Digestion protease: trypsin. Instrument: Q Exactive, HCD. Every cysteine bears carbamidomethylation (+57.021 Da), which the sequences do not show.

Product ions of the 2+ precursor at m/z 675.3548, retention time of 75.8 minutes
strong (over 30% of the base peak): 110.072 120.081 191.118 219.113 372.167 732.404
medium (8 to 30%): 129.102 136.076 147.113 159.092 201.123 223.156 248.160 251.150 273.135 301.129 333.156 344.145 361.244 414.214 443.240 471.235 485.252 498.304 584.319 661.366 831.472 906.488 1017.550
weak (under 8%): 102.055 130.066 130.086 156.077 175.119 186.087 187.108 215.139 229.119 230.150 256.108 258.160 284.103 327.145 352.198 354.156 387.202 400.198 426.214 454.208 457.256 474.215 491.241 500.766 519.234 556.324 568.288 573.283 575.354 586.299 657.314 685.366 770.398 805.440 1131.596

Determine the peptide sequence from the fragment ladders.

The precursor at m/z 675.3548, charge 2+, has a neutral mass of 1348.695 Da.

y series, read from the C-terminus, beginning at water plus a proton (19.018):
y1 147.113: +128.095 = K
y2 248.160: +101.047 = T
y3 361.244: +113.084 = L/I
y4 498.304: +137.060 = H
y5 661.366: +163.062 = Y
y6 732.404: +71.038 = A
y7 831.472: +99.068 = V
y8 1017.550: +186.078 = W
y9 1131.596: +114.046 = N
Taking the last y ion from MH+ leaves 218.11 = a gap, perhaps A + F

b-ion series, N-terminus onward, starting at 1.007 (a proton):
b2 219.113: +218.106 = a gap, perhaps A + F
b3 333.156: +114.043 = N
b4 519.234: +186.078 = W

Result: <218.106>NWVAYHLTK, incomplete where a mass is shown. L stands for leucine or isoleucine, which have the same mass.

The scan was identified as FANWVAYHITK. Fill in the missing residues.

218.106: FA, 218.106 by calculation
Whole peptide: calculated 1348.693 Da, measured 1348.695.

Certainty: 0.99
Peak identities: Imm-F 120.08, ANW internal 372.17, a_2 191.12, y_6 732.40, Imm-H 110.07, b_2 219.11, b_3 333.16, y_7 831.47, NW-CO internal 273.14, Imm-W 159.09, NW internal 301.13, y_1-H2O 129.10, ANWV internal 471.24, y_4 498.30, HI internal 251.15, y_5 661.37, Imm-Y 136.08, AYHI internal 485.25, y_2 248.16, y_1 147.11, y_8 1017.55, HI-CO internal 223.16, y_3 361.24, YHI internal 414.21, y_1-NH3 130.09, a_4 491.24, y_9 1131.60, b_4 519.23, NWV internal 400.20, HIT internal 352.20, y_8-NH3++ 500.77, AN internal 186.09, IT internal 215.14, y_2-H2O 230.15